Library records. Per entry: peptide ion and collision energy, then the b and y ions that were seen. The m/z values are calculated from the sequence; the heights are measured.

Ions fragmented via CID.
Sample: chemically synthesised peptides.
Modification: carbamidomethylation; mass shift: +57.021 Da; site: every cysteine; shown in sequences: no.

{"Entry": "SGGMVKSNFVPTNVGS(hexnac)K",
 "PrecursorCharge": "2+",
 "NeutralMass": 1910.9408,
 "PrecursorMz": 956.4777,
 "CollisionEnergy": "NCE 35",
 "peak_mz": [432.191, 504.253, 560.286, 576.301, 647.318, 740.886, 761.361, 855.940, 905.457, 908.429, 1004.526, 1007.498, 1151.594, 1265.637, 1352.669, 1418.710, 1480.764],
 "abundance": [3, 1, 2, 3, 1, 1, 2, 100, 16, 4, 3, 16, 1, 2, 5, 2, 2],
 "assignment": ["b5", "b10(2+)", "b6", "y9(2+)", "b7", "y12(2+)", "b8", "y14(2+)", "y7", "b9", "y8", "b10", "y9", "y10", "y11", "b14", "y12"]}

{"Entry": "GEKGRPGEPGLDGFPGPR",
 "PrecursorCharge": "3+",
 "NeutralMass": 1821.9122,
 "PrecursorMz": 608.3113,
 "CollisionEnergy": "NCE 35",
 "peak_mz": [187.071, 213.627, 272.172, 313.174, 315.166, 329.193, 341.685, 373.185, 406.206, 426.246, 429.727, 454.733, 458.238, 483.244, 506.764, 528.289, 539.786, 571.285, 573.314, 597.299, 599.796, 625.342, 630.336, 648.323, 682.363, 699.344, 726.373, 745.363, 747.870, 754.884, 776.381, 811.406, 818.931, 824.908, 858.447, 908.458, 915.468, 965.480, 1012.521, 1397.681],
 "abundance": [4, 2, 4, 3, 2, 6, 2, 2, 18, 50, 3, 4, 2, 8, 38, 13, 37, 5, 11, 41, 16, 10, 49, 13, 6, 44, 6, 50, 5, 100, 11, 46, 42, 5, 11, 1, 9, 4, 18, 1],
 "assignment": ["b2", "y4(2+)", "y2", "b6(2+)", "b3", "y3", "b7(2+)", "y7(2+)", "b8(2+)", "y4", "y8(2+)", "b9(2+)", "y9(2+)", "b10(2+)", "y10(2+)", "b5", "b11(2+)", "y11(2+)", "y5", "b12(2+)", "y12(2+)", "b6", "y6", "y13(2+)", "b7", "b14(2+)", "y14(2+)", "y7", "b15(2+)", "y15(2+)", "b16(2+)", "b8", "y16(2+)", "b17(2+)", "y8", "b9", "y9", "b10", "y10", "b14"]}

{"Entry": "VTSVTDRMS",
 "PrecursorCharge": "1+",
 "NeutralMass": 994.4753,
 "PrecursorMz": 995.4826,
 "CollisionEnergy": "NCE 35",
 "peak_mz": [288.155, 393.191, 488.271, 508.218, 603.298, 609.266, 708.334, 759.400, 795.367, 890.440, 896.414],
 "abundance": [3, 67, 2, 5, 4, 6, 6, 100, 14, 92, 2],
 "assignment": ["b3", "y3", "b5", "y4", "b6", "y5", "y6", "b7", "y7", "b8", "y8"]}

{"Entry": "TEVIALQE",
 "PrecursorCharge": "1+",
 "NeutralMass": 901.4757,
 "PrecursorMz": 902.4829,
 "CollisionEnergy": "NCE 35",
 "peak_mz": [276.119, 330.166, 389.203, 443.250, 460.240, 514.287, 573.324, 627.371, 672.393, 755.430],
 "abundance": [3, 3, 5, 9, 16, 47, 14, 100, 20, 79],
 "assignment": ["y2", "b3", "y3", "b4", "y4", "b5", "y5", "b6", "y6", "b7"]}

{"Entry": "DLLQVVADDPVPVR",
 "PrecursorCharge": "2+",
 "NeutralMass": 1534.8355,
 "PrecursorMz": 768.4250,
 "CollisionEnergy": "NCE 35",
 "peak_mz": [229.118, 274.187, 342.202, 371.240, 470.261, 567.361, 569.329, 597.828, 654.370, 668.398, 682.388, 710.912, 739.435, 797.415, 854.462, 868.452, 967.521, 969.489, 1066.542, 1165.610, 1194.648, 1262.663],
 "abundance": [1, 34, 9, 9, 15, 86, 30, 9, 16, 37, 22, 100, 53, 25, 18, 46, 35, 59, 20, 8, 4, 53],
 "assignment": ["b2", "y2", "b3", "y3", "b4", "y5", "b5", "y11(2+)", "y12(2+)", "b6", "y6", "y13(2+)", "b7", "y7", "b8", "y8", "y9", "b9", "b10", "b11", "y11", "b12"]}

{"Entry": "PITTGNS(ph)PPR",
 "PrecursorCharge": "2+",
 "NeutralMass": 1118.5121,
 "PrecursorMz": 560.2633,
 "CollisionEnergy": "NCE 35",
 "peak_mz": [175.119, 211.144, 272.172, 312.192, 325.637, 354.147, 369.224, 413.239, 455.195, 470.261, 511.737, 536.223, 584.304, 650.266, 707.287, 751.302, 808.335, 848.355, 909.383, 945.408, 1022.467],
 "abundance": [7, 23, 25, 15, 2, 1, 81, 7, 9, 3, 100, 9, 4, 7, 20, 6, 20, 2, 68, 2, 3],
 "assignment": ["y1", "b2", "y2", "b3", "y5(2+)", "y6(2+)", "y3", "b4", "y8(2+)", "b5", "y9(2+)", "y4", "b6", "y5", "y6", "b7", "y7", "b8", "y8", "b9", "y9"]}

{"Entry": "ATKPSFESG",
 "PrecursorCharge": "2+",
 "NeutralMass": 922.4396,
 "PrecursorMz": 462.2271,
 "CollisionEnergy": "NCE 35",
 "peak_mz": [163.071, 173.092, 292.114, 301.187, 376.185, 381.195, 398.240, 424.711, 426.709, 439.182, 485.272, 526.214, 623.267, 632.340, 751.362, 761.383, 852.410],
 "abundance": [38, 18, 6, 16, 6, 12, 4, 80, 12, 8, 8, 2, 84, 20, 48, 100, 2],
 "assignment": ["y2", "b2", "y3", "b3", "y7(2+)", "b7(2+)", "b4", "b8(2+)", "y8(2+)", "y4", "b5", "y5", "y6", "b6", "y7", "b7", "y8"]}

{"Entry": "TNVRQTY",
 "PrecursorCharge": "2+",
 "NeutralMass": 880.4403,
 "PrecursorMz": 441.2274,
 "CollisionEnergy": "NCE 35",
 "peak_mz": [182.081, 216.098, 236.137, 283.129, 284.148, 300.167, 315.166, 333.682, 350.690, 390.704, 411.187, 471.267, 567.289, 599.326, 666.357, 700.374, 780.400],
 "abundance": [52, 55, 2, 22, 6, 1, 18, 16, 36, 17, 24, 11, 62, 24, 100, 97, 6],
 "assignment": ["y1", "b2", "b4(2+)", "y2", "y4(2+)", "b5(2+)", "b3", "y5(2+)", "b6(2+)", "y6(2+)", "y3", "b4", "y4", "b5", "y5", "b6", "y6"]}

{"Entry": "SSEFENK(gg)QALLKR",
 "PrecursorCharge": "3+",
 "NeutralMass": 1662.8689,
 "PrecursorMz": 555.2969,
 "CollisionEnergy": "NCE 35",
 "peak_mz": [175.119, 300.713, 303.214, 304.114, 364.742, 416.298, 451.182, 485.811, 529.382, 542.833, 580.225, 600.419, 607.354, 680.888, 681.338, 728.478, 745.386, 788.926],
 "abundance": [6, 3, 2, 6, 2, 6, 2, 8, 10, 42, 2, 7, 44, 87, 65, 3, 100, 8],
 "assignment": ["y1", "y5(2+)", "y2", "b3", "y6(2+)", "y3", "b4", "y7(2+)", "y4", "y8(2+)", "b5", "y5", "y9(2+)", "y10(2+)", "b11(2+)", "y6", "b12(2+)", "y12(2+)"]}

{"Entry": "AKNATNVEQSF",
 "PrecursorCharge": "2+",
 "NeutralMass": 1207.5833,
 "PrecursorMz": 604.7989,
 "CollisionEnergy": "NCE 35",
 "peak_mz": [200.139, 253.118, 314.182, 381.177, 385.219, 414.714, 478.743, 486.267, 510.219, 522.259, 569.280, 609.288, 699.378, 723.331, 824.378, 828.421, 895.416, 956.480, 1009.458, 1043.512],
 "abundance": [6, 60, 2, 29, 16, 5, 17, 30, 48, 82, 11, 1, 100, 24, 22, 61, 4, 89, 12, 20],
 "assignment": ["b2", "y2", "b3", "y3", "b4", "b8(2+)", "b9(2+)", "b5", "y4", "b10(2+)", "y10(2+)", "y5", "b7", "y6", "y7", "b8", "y8", "b9", "y9", "b10"]}

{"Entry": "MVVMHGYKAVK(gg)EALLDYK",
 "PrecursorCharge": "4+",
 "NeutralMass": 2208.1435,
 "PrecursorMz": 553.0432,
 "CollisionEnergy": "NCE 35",
 "peak_mz": [231.116, 310.176, 330.185, 425.203, 453.574, 496.588, 509.254, 520.267, 538.287, 558.788, 583.649, 595.656, 596.832, 598.284, 627.329, 632.351, 633.999, 651.371, 655.305, 660.352, 679.857, 688.353, 693.375, 722.408, 744.379, 779.897, 806.441, 836.439, 851.451, 874.970],
 "abundance": [5, 17, 1, 2, 2, 4, 1, 4, 6, 2, 5, 4, 3, 1, 7, 1, 16, 6, 2, 100, 1, 2, 64, 5, 2, 2, 4, 5, 1, 3],
 "assignment": ["b2", "y2", "b3", "y3", "b11(3+)", "b12(3+)", "b9(2+)", "b13(3+)", "y4", "b10(2+)", "y14(3+)", "b15(3+)", "y9(2+)", "b5", "y15(3+)", "y10(2+)", "b16(3+)", "y5", "b6", "y16(3+)", "b11(2+)", "b17(3+)", "y17(3+)", "y6", "b12(2+)", "b13(2+)", "y13(2+)", "b14(2+)", "y7", "y14(2+)"]}

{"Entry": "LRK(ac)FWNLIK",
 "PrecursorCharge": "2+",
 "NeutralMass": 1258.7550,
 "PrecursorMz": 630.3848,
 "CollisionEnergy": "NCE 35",
 "peak_mz": [260.197, 270.192, 373.281, 387.227, 440.298, 444.248, 487.324, 500.790, 557.332, 573.843, 587.366, 673.403, 773.446, 820.472, 887.489, 990.577, 1000.573, 1113.657],
 "abundance": [17, 4, 7, 2, 3, 25, 41, 71, 14, 3, 12, 6, 17, 5, 39, 10, 100, 97],
 "assignment": ["y2", "b2", "y3", "b5(2+)", "b3", "b6(2+)", "y4", "b7(2+)", "b8(2+)", "y8(2+)", "b4", "y5", "b5", "y6", "b6", "y7", "b7", "b8"]}

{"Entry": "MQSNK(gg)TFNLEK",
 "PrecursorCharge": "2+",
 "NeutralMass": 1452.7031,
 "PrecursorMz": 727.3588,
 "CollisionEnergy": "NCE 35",
 "peak_mz": [260.106, 276.155, 347.138, 389.239, 461.181, 497.272, 503.282, 554.293, 589.785, 597.809, 650.351, 654.306, 661.839, 703.319, 751.398, 804.367, 951.435, 993.536, 1065.478, 1107.579, 1178.562, 1194.611, 1307.605, 1322.670],
 "abundance": [22, 7, 6, 10, 4, 4, 25, 4, 13, 40, 31, 7, 16, 22, 51, 11, 13, 18, 9, 21, 20, 100, 13, 1],
 "assignment": ["b2", "y2", "b3", "y3", "b4", "y7(2+)", "y4", "y8(2+)", "b9(2+)", "y9(2+)", "y5", "b10(2+)", "y10(2+)", "b5", "y6", "b6", "b7", "y7", "b8", "y8", "b9", "y9", "b10", "y10"]}